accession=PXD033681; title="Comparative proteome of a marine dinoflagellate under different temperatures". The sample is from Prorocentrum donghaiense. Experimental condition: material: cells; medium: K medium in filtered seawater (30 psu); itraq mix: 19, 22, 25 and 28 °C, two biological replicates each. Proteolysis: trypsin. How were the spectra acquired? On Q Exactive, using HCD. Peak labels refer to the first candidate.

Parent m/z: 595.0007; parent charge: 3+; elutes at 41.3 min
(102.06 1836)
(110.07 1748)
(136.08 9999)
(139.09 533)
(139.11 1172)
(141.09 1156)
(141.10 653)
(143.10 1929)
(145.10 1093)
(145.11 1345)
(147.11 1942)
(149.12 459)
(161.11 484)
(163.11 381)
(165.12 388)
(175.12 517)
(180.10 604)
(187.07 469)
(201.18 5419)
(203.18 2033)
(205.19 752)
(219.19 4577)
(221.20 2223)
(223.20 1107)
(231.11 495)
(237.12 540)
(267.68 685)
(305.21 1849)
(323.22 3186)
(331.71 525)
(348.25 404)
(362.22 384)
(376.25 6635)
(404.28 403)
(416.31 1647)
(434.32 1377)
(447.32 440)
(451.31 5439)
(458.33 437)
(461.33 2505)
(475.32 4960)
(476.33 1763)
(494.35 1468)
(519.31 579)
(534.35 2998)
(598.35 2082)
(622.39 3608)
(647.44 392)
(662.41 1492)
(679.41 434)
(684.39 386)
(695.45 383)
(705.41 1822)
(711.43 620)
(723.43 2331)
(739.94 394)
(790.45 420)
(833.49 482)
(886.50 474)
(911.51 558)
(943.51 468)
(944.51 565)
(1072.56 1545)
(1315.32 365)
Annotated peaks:
- 136.08: imm(Y)
- 376.25: b1
- 451.31: y1
- 475.32: b2
- 622.39: b3
- 534.35: y2-CH4SO
- 723.43: b4
- 598.35: y2
- 305.21: tag ion
- 102.06: imm(E)
- 705.41: b4-H2O
- 1072.56: b7
- 711.43: y3
- 187.07: int(GE)
- 943.51: b6
- 447.32: a2
- 348.25: a1
- 647.44: y3-CH4SO
Best match: (+304.21)-AVFTYGELM(+15.99)K(+304.21)
Match probability: 0.99
Alternatives: none
Molecular formula: C68[13C]14H131N17[15N]2O22S
Calculated mass: 1781.9847 Da
Error: -2.5 ppm
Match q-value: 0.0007
Protein: Uncharacterized protein (PCOR1329_LOCUS33872, A0ABN9SYR4)
Protein positions: 262-271
Precursor neutral mass: 1781.980 Da